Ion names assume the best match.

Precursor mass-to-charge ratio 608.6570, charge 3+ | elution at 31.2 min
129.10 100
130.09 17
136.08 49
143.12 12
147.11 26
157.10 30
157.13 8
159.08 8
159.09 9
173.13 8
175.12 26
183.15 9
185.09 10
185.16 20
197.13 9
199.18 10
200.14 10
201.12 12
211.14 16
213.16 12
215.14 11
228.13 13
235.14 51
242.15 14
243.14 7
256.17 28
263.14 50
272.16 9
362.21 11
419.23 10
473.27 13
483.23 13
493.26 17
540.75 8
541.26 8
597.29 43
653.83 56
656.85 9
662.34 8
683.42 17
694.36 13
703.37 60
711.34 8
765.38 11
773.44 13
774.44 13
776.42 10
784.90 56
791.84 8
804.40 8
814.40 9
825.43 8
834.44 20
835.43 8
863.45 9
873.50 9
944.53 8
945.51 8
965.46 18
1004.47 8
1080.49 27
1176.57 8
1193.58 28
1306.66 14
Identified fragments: 129.10 a2 | 130.09 y1-17 | 136.08 Y immonium | 147.11 y1 | 157.10 b2 | 159.08 internal SA | 185.16 internal VI-28 | 200.14 y2-18 | 201.12 y2-17 | 213.16 internal VI | 235.14 internal VY-28 | 256.17 b3 | 263.14 internal VY | 362.21 internal VVY | 419.23 b4 | 483.23 y9^2 | 493.26 y5 | 540.75 y10^2 | 597.29 y11^2 | 653.83 y12^2 | 694.36 y13-18^2 | 703.37 y13^2 | 784.90 y14^2 | 825.43 y15-18^2 | 834.44 y15^2 | 965.46 y9 | 1080.49 y10 | 1193.58 y11 | 1306.66 y12
Peptide: GVVYVIIDSNRDTSSAK 0.99
Modifications: none
Chemical formula: C78H130N22O28
Theoretical neutral mass: 1822.9425 Da
Precursor error: +3.7 ppm
Explained intensity: 69%
Bond coverage: 9 of 16
Source protein: Glutaredoxin domain-containing protein (TGGT1_265510, A0A125YFS2)
Precursor neutral mass: 1822.949 Da
Order taken from the database: G1-V2, S9-D12, T13-A16

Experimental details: The sample under study is from Toxoplasma gondii GT1. Experimental condition: material: tachyzoites. Cleaved with trypsin. Mass spectrometer: Q Exactive.